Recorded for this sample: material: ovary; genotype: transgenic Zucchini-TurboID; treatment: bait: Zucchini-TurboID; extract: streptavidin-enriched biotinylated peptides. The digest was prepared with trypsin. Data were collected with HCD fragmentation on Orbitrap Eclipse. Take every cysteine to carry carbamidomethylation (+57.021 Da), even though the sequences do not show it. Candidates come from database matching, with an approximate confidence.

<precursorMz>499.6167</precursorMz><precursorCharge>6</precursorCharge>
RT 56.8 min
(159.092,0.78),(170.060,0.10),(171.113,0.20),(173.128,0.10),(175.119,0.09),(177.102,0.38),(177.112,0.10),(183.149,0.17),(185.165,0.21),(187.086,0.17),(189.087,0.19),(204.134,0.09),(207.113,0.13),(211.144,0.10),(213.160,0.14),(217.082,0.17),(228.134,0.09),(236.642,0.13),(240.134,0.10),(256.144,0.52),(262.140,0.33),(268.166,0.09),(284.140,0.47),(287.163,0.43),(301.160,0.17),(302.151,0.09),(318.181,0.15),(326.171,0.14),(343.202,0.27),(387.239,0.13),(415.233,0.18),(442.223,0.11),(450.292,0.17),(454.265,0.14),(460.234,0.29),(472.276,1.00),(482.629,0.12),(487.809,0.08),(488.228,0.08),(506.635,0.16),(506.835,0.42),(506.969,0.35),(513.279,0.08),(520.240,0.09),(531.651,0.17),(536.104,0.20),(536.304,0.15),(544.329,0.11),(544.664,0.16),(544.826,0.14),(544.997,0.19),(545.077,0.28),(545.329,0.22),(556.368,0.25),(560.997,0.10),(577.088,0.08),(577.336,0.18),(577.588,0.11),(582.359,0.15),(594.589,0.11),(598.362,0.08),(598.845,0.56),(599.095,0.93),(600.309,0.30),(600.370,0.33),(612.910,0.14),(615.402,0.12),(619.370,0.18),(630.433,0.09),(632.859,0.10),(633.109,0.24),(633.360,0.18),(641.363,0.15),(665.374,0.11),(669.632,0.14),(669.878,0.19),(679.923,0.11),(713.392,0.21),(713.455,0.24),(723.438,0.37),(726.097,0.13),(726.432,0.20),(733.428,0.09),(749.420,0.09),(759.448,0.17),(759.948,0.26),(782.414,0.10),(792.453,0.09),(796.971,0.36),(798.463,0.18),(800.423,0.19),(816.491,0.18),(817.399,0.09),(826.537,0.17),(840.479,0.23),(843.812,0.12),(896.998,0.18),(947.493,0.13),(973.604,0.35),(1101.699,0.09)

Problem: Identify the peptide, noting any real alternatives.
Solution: IGFPWSEIRNISFSEKKFIIKPIDK
Probability: 99%

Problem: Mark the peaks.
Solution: 159.092 [imm. W]; 171.113 [b2]; 236.642 [y4++]; 262.140 [y2]; 302.151 [int GFP]; 318.181 [b3]; 326.171 [int PID]; 387.239 [a4]; 415.233 [b4]; 454.265 [y4-H2O]; 472.276 [y4]; 482.629 [y12+++]; 488.228 [int GFPW]; 513.279 [int EIRN]; 531.651 [y13+++]; 582.359 [y5-H2O]; 598.362 [y15+++]; 600.370 [y5]; 615.402 [y10++]; 679.923 [y11++]; 713.455 [y6]; 723.438 [y12++]; 726.097 [y18+++]; 726.432 [y18+++ iso1]; 796.971 [y13++]; 826.537 [y7]; 840.479 [y14++]; 973.604 [y8]; 1101.699 [y9]

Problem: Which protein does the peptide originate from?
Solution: Moesin/ezrin/radixin homolog 1 (Moe, P46150), residues 239 to 263; the same sequence is also encoded elsewhere (other genes: 1).